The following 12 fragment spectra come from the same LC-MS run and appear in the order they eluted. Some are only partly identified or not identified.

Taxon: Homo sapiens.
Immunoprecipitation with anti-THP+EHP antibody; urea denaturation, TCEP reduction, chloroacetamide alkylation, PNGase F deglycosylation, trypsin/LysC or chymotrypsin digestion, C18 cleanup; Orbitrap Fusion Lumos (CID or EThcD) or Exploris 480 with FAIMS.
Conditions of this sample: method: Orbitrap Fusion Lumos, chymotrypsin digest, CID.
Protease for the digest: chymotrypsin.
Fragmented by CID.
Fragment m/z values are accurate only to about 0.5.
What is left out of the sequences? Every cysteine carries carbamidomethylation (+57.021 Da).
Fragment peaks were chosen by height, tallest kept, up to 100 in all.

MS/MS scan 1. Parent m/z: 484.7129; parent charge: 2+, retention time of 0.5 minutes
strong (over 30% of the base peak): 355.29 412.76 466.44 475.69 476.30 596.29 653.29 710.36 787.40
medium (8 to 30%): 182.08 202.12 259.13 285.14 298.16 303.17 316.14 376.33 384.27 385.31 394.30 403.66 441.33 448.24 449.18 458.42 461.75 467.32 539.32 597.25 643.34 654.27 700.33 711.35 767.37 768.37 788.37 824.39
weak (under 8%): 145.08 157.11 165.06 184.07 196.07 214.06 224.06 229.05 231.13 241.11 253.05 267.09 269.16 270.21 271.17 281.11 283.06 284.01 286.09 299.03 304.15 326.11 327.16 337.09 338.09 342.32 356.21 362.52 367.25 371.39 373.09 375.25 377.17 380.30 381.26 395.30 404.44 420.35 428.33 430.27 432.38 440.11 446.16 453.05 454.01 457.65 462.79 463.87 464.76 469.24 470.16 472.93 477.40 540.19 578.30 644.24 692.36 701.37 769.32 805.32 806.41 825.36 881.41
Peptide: SGGGGGGGRGSY
Reliability: almost certain
Modified residues: none
Molecular formula: C37H57N15O16
Precursor error: +0.5 ppm
Share of listed intensity explained: 66%
Species: Homo sapiens
Measured neutral mass: 967.411 Da
Fragment ions: 182.08 (y1+), 269.16 (y2+), 326.11 (y3+), 539.32 (y5+), 596.29 (y6+), 653.29 (y7+), 710.36 (y8+), 767.37 (y9+), 384.27 (y9++), 824.39 (y10+), 412.76 (y10++), 441.33 (y11++), 145.08 (b2+), 202.12 (b3+), 259.13 (b4+), 316.14 (b5+), 373.09 (b6+), 430.27 (b7+), 643.34 (b9+), 700.33 (b10+), 787.40 (b11+), 394.30 (b11++), 806.41 (y10-H2O+), 184.07 (b3-H2O+), 241.11 (b4-H2O+), 298.16 (b5-H2O+), 469.24 (b8-H2O+), 475.69 (precursor-H2O++), 470.16 (b8-H2O+ 13C), 540.19 (y5+ 13C), 597.25 (y6+ 13C), 644.24 (b9+ 13C), 654.27 (y7+ 13C), 701.37 (b10+ 13C), 711.35 (y8+ 13C), 768.37 (y9+ 13C), 788.37 (b11+ 13C), 825.36 (y10+ 13C)

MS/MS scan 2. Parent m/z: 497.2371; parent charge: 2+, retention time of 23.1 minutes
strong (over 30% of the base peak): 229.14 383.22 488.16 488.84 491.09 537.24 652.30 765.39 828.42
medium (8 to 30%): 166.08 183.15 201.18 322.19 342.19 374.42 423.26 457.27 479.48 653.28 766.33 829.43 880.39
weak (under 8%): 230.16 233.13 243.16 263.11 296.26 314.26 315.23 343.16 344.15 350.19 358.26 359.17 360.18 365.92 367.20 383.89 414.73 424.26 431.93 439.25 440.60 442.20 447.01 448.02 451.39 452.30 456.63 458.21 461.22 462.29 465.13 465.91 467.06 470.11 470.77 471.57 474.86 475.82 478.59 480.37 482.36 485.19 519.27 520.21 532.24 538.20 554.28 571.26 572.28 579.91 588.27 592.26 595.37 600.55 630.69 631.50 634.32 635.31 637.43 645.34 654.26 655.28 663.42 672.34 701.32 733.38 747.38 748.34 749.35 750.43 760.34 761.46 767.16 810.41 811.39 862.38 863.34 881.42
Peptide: LDIDNTRM[+15.9949]
Reliability: almost certain
Modified residues: oxidation on M8
Molecular formula: C39H68N12O16S
Precursor error: -0.0 ppm
Share of listed intensity explained: 72%
Species: Homo sapiens
Measured neutral mass: 992.460 Da
Fragment ions: 166.08 (y1+), 322.19 (y2+), 423.26 (y3+), 537.24 (y4+), 652.30 (y5+), 765.39 (y6+), 383.22 (y6++), 880.39 (y7+), 229.14 (b2+), 342.19 (b3+), 457.27 (b4+), 571.26 (b5+), 672.34 (b6+), 828.42 (b7+), 519.27 (y4-H2O+), 634.32 (y5-H2O+), 635.31 (y5-NH3+), 747.38 (y6-H2O+), 374.42 (y6-H2O++), 862.38 (y7-H2O+), 439.25 (b4-H2O+), 554.28 (b5-NH3+), 655.28 (b6-NH3+), 810.41 (b7-H2O+), 811.39 (b7-NH3+), 201.18 (a2+), 314.26 (a3+), 488.16 (precursor-H2O++), 424.26 (y3+ 13C), 458.21 (b4+ 13C), 538.20 (y4+ 13C), 572.28 (b5+ 13C), 653.28 (y5+ 13C), 766.33 (y6+ 13C), 829.43 (b7+ 13C), 881.42 (y7+ 13C)

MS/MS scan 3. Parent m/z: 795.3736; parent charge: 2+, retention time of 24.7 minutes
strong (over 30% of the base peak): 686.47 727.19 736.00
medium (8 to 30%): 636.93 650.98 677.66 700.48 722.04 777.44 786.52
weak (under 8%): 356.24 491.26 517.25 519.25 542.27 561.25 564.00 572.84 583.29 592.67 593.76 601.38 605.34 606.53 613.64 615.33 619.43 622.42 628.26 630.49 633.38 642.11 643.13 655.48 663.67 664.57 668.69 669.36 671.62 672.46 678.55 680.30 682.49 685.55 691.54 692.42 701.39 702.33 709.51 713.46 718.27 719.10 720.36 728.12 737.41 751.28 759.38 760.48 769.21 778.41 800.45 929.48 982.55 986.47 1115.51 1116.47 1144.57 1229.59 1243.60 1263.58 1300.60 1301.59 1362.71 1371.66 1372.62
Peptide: VQVSDRDEGENAAVT
Reliability: almost certain
Modified residues: none
Molecular formula: C63H104N20O28
Precursor error: -0.2 ppm
Share of listed intensity explained: 50%
Species: Homo sapiens
Measured neutral mass: 1588.733 Da
Fragment ions: 929.48 (b8+), 1115.51 (b10+), 1229.59 (b11+), 1300.60 (b12+), 650.98 (b12++), 1371.66 (b13+), 686.47 (b13++), 736.00 (b14++), 786.52 (precursor-H2O++), 1116.47 (b10+ 13C), 1301.59 (b12+ 13C), 1372.62 (b13+ 13C)

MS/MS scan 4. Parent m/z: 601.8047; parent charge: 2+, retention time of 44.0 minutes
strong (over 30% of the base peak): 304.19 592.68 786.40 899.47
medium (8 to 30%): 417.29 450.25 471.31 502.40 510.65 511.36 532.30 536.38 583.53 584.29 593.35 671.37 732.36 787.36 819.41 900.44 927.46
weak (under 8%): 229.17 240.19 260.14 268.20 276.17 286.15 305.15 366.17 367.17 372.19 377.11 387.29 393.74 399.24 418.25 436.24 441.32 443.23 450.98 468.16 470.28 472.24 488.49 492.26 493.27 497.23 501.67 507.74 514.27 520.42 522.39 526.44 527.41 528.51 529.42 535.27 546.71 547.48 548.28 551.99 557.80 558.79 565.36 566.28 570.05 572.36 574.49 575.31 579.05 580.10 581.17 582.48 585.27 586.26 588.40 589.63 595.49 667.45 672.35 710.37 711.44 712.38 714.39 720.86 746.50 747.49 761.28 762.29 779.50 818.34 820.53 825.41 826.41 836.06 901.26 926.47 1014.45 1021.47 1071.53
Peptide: RQSVEADIN[+0.9840]GL
Reliability: almost certain
Modified residues: deamidation on N9
Molecular formula: C49H83N15O20
Precursor error: +0.8 ppm
Share of listed intensity explained: 51%
Measured neutral mass: 1201.595 Da
Fragment ions: 304.19 (y3+), 417.29 (y4+), 532.30 (y5+), 732.36 (y7+), 372.19 (b3+), 471.31 (b4+), 671.37 (b6+), 786.40 (b7+), 899.47 (b8+), 450.25 (b8++), 1014.45 (b9+), 1071.53 (b10+), 536.38 (b10++), 286.15 (y3-H2O+), 399.24 (y4-H2O+), 514.27 (y5-H2O+), 714.39 (y7-H2O+), 268.20 (b2-NH3+), 592.68 (precursor-H2O++), 418.25 (y4+ 13C), 472.24 (b4+ 13C), 672.35 (b6+ 13C), 787.36 (b7+ 13C)

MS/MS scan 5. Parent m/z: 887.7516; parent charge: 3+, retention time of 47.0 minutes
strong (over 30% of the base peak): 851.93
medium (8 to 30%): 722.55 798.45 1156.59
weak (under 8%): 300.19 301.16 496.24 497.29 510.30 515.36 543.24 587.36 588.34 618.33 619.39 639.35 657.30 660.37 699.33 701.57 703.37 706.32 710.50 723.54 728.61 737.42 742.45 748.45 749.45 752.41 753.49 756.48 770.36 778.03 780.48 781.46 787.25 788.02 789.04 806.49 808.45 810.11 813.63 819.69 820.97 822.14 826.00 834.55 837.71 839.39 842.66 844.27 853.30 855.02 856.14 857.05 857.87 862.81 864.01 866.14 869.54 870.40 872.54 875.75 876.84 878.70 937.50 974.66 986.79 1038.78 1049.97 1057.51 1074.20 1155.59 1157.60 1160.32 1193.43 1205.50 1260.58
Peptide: RALQPLEEGEDEEKVSHQAGDHW isolated at M+1
Reliability: less likely
Measured neutral mass: 2660.233 Da (M+1 peak)
Fragment ions: 780.48 (a7+)

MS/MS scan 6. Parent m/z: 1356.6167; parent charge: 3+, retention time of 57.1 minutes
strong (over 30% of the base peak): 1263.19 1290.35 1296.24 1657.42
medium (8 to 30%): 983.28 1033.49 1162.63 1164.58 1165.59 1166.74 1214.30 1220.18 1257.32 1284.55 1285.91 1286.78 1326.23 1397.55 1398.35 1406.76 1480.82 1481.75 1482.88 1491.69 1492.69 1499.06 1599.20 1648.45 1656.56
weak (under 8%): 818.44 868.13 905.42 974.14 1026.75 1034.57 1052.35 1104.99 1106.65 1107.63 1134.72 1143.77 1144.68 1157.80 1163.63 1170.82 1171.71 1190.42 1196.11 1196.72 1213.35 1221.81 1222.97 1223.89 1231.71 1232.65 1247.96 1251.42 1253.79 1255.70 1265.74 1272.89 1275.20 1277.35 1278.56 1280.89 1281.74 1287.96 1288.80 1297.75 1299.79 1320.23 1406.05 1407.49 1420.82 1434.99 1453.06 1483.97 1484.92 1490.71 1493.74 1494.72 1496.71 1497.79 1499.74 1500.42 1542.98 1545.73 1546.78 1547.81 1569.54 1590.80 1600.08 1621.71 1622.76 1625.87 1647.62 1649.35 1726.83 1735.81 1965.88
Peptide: VARETTCSKESN[+0.9840]EELTESCETKKLGQSLDCNAEVY isolated at M+1
Reliability: more likely than not
Next best: VARETTCSKESNEELTESCETKKLGQ[+0.9840]SLDCNAEVY isolated at M+1 [less likely]; VARETTCSKESNEELTESCETKKLGQSLDCNAEVY isolated at M+2 [less likely]; VARETTCSKESNEELTESCETKKLGQSLDCN[+0.9840]AEVY isolated at M+1 [less likely]
Deamidation and a 13C precursor both add about 1 Da.
Species: Homo sapiens
Measured neutral mass: 4066.828 Da (M+1 peak)
Fragment ions, assuming the first: 983.28 (y8+), 1496.71 (y13+), 818.44 (b7+), 905.42 (b8+), 1033.49 (b9+), 1162.63 (b10+), 1735.81 (b15+), 1965.88 (b17+), 1285.91 (b22++), 1406.76 (b24++), 1499.06 (b26++), 1599.20 (b28++), 1656.56 (b29++), 1220.18 (b32+++), 1263.19 (b33+++), 1296.24 (b34+++), 1397.55 (b24-H2O++), 1034.57 (b9+ 13C), 1163.63 (b10+ 13C), 1497.79 (y13+ 13C)

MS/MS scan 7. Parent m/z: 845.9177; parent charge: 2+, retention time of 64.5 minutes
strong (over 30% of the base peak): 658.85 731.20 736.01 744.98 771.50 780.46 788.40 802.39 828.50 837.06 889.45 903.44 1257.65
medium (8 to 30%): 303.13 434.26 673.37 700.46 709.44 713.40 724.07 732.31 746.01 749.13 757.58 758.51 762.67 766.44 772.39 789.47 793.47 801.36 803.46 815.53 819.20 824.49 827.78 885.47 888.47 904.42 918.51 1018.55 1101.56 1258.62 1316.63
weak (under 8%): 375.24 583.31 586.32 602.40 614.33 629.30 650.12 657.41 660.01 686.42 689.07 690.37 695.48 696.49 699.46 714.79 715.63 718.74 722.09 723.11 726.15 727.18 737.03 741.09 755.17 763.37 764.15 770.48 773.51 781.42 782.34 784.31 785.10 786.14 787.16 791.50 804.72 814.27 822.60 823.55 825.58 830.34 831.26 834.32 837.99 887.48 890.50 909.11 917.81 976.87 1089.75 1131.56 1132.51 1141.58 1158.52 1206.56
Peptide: LRNTGMETPTGVCAAL
Reliability: almost certain
Modified residues: only the fixed ones
Molecular formula: C69H119N21O24S2
Precursor error: +1.8 ppm
Share of listed intensity explained: 46%
Species: Homo sapiens
Measured neutral mass: 1689.821 Da
Fragment ions: 434.26 (y4+), 788.40 (y8+), 889.45 (y9+), 1018.55 (y10+), 1206.56 (y12+), 673.37 (b6+), 802.39 (b7+), 903.44 (b8+), 1101.56 (b10+), 1158.52 (b11+), 1257.65 (b12+), 709.44 (b13++), 744.98 (b14++), 770.48 (y8-H2O+), 1131.56 (y11-H2O+), 784.31 (b7-H2O+), 885.47 (b8-H2O+), 1141.58 (b11-NH3+), 780.46 (b15++ or y15-H2O++), 837.06 (precursor-H2O++), 789.47 (y8+ 13C), 803.46 (b7+ 13C), 890.50 (y9+ 13C), 904.42 (b8+ 13C), 1258.62 (b12+ 13C)

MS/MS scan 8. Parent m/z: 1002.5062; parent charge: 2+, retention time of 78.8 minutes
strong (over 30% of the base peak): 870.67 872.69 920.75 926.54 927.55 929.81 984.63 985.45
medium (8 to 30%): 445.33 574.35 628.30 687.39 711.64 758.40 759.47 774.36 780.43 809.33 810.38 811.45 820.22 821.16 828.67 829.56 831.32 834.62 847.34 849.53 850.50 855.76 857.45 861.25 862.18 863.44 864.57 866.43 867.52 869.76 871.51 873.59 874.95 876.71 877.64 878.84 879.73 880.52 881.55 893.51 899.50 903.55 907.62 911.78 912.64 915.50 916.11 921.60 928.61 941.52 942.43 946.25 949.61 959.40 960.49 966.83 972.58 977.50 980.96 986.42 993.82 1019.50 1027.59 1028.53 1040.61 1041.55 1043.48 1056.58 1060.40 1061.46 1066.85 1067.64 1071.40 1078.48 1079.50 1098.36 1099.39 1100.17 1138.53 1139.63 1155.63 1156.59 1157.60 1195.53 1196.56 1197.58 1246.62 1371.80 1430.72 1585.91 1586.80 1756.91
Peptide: LFSDGNSQGATPAAIEKAVQ
Reliability: almost certain
Modified residues: none
Molecular formula: C86H138N24O31
Precursor error: +0.9 ppm
Share of listed intensity explained: 31%
Species: Homo sapiens
Measured neutral mass: 2002.998 Da
Fragment ions: 445.33 (y4+), 574.35 (y5+), 687.39 (y6+), 758.40 (y7+), 829.56 (y8+), 926.54 (y9+), 1027.59 (y10+), 1155.63 (y12+), 872.69 (y18++), 849.53 (b8+), 977.50 (b10+), 1078.48 (b11+), 1246.62 (b13+), 1430.72 (b15+), 929.81 (b19++), 811.45 (y8-H2O+), 831.32 (b8-H2O+), 959.40 (b10-H2O+), 960.49 (b10-NH3+), 1060.40 (b11-H2O+), 1061.46 (b11-NH3+), 993.82 (precursor-H2O++), 759.47 (y7+ 13C), 850.50 (b8+ 13C), 927.55 (y9+ 13C), 1079.50 (b11+ 13C)

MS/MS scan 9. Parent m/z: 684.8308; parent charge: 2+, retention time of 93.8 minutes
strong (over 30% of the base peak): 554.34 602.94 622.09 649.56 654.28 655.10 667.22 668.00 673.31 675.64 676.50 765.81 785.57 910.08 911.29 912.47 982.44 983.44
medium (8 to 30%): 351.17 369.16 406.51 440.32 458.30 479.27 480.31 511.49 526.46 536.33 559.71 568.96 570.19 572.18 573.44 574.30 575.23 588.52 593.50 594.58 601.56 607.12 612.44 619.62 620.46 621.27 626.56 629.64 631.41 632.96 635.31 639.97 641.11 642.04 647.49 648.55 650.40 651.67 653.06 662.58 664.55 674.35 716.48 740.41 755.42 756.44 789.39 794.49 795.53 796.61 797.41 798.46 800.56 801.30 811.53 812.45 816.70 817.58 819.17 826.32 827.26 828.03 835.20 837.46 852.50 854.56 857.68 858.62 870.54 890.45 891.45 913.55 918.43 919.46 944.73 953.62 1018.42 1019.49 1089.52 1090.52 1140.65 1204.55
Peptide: SISVAGGGGGFGAAGGF
Reliability: almost certain
Modified residues: none
Molecular formula: C60H89N17O20
Precursor error: +0.1 ppm
Share of listed intensity explained: 14%
Species: Homo sapiens
Measured neutral mass: 1367.647 Da
Fragment ions: 351.17 (y4+), 479.27 (y6+), 740.41 (y9+), 854.56 (y11+), 982.44 (y13+), 458.30 (b5+), 572.18 (b7+), 890.45 (b11+), 1018.42 (b13+), 1089.52 (b14+), 369.16 (b4-H2O+), 440.32 (b5-H2O+), 554.34 (b7-H2O+), 675.64 (precursor-H2O++)

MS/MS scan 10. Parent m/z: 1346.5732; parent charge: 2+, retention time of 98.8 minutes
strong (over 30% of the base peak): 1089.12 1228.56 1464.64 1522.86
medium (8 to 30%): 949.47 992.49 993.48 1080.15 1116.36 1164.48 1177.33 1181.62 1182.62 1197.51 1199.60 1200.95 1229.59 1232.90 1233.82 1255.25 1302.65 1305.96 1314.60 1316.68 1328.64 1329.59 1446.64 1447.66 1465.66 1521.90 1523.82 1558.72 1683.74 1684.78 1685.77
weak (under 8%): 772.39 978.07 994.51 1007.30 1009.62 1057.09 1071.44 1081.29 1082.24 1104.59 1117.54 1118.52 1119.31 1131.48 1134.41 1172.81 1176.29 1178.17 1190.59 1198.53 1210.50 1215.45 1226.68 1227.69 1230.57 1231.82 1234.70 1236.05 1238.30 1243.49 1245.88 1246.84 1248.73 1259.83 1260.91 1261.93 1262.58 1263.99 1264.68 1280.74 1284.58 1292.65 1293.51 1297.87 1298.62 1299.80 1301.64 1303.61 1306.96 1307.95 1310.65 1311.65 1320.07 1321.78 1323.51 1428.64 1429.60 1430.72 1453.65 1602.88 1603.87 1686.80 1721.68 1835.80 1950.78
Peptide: ESNGQPEN[+0.9840]NYKTTPPM[+15.9949]LDSDGSFF
Reliability: more likely than not
Next best: ESNGQPENN[+0.9840]YKTTPPM[+15.9949]LDSDGSFF [less likely]; ESN[+0.9840]GQPENNYKTTPPM[+15.9949]LDSDGSFF [less likely]
These differ only in where the modification sits.
Species: Homo sapiens
Measured neutral mass: 2691.132 Da
Fragment ions, assuming the first: 1131.48 (y10+), 1228.56 (y11+), 1558.72 (y14+), 1721.68 (y15+), 1835.80 (y16+), 1950.78 (y17+), 1089.12 (y19++), 1134.41 (b10+), 1262.58 (b11+), 1464.64 (b13+), 1210.50 (y11-H2O+), 1080.15 (y19-H2O++), 1116.36 (b10-H2O+), 1446.64 (b13-H2O+), 1181.62 (y21++ or b22-H2O++), 1229.59 (y11+ 13C), 1465.66 (b13+ 13C)

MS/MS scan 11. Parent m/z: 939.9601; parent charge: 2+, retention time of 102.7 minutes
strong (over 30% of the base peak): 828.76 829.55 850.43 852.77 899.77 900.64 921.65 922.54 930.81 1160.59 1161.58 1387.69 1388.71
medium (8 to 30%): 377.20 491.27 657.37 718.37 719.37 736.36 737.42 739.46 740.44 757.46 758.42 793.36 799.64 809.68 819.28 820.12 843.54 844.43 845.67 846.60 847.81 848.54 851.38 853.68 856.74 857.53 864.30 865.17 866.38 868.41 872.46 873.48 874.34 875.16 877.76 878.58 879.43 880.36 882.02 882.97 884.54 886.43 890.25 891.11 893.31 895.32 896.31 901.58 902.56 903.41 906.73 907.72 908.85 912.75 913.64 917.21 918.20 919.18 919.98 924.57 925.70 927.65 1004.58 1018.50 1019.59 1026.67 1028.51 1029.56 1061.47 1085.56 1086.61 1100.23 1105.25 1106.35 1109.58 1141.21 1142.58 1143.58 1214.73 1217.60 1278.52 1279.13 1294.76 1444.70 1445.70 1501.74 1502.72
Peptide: GGGRFGGFGGPGGVGGLGGPGGF isolated at M+1
Reliability: almost certain
Modified residues: none
Molecular formula: C84H120N26O24
Share of listed intensity explained: 27%
Species: Homo sapiens
Measured neutral mass: 1877.906 Da (M+1 peak)
Fragment ions: 377.20 (y4+), 491.27 (y6+), 1028.51 (y13+), 1085.56 (y14+), 1142.58 (y15+), 736.36 (b8+), 793.36 (b9+), 850.43 (b10+), 1004.58 (b12+), 1061.47 (b13+), 1160.59 (b14+), 1217.60 (b15+), 1387.69 (b17+), 1444.70 (b18+), 1501.74 (b19+), 828.76 (b21++), 718.37 (y9+ or b8-H2O+), 930.81 (precursor-H2O++), 737.42 (b8+ 13C), 851.38 (b10+ 13C), 1029.56 (y13+ 13C), 1086.61 (y14+ 13C), 1161.58 (b14+ 13C), 1388.71 (b17+ 13C), 1445.70 (b18+ 13C)

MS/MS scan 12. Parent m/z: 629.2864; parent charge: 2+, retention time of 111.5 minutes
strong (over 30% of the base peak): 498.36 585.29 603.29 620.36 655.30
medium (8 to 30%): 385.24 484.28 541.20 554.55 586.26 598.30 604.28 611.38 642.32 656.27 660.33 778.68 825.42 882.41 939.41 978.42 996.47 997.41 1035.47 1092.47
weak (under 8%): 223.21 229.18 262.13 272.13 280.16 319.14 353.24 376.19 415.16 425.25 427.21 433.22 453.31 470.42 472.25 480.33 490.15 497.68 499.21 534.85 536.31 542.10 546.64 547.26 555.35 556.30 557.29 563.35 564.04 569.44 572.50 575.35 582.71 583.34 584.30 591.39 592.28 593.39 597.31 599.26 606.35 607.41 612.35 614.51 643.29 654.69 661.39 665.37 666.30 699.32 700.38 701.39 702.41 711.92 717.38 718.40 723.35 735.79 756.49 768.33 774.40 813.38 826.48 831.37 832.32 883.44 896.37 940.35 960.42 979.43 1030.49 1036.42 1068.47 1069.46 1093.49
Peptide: GGFGGGGIGGGGFGGF
Reliability: almost certain
Modified residues: none
Molecular formula: C57H76N16O17
Precursor error: +0.6 ppm
Share of listed intensity explained: 71%
Species: Homo sapiens
Measured neutral mass: 1256.558 Da
Fragment ions: 223.21 (y2+), 280.16 (y3+), 427.21 (y4+), 484.28 (y5+), 541.20 (y6+), 598.30 (y7+), 655.30 (y8+), 768.33 (y9+), 825.42 (y10+), 882.41 (y11+), 939.41 (y12+), 996.47 (y13+), 319.14 (b4+), 376.19 (b5+), 433.22 (b6+), 490.15 (b7+), 603.29 (b8+), 660.33 (b9+), 717.38 (b10+), 774.40 (b11+), 831.37 (b12+), 978.42 (b13+), 1035.47 (b14+), 1092.47 (b15+), 415.16 (b6-H2O+), 472.25 (b7-H2O+), 585.29 (b8-H2O+), 642.32 (b9-H2O+), 699.32 (b10-H2O+), 813.38 (b12-H2O+), 960.42 (b13-H2O+), 620.36 (precursor-H2O++), 542.10 (y6+ 13C), 586.26 (b8-H2O+ 13C), 599.26 (y7+ 13C), 604.28 (b8+ 13C), 643.29 (b9-H2O+ 13C), 656.27 (y8+ 13C), 661.39 (b9+ 13C), 718.40 (b10+ 13C), 826.48 (y10+ 13C), 832.32 (b12+ 13C), 883.44 (y11+ 13C), 940.35 (y12+ 13C), 979.43 (b13+ 13C), 997.41 (y13+ 13C), 1036.42 (b14+ 13C), 1093.49 (b15+ 13C)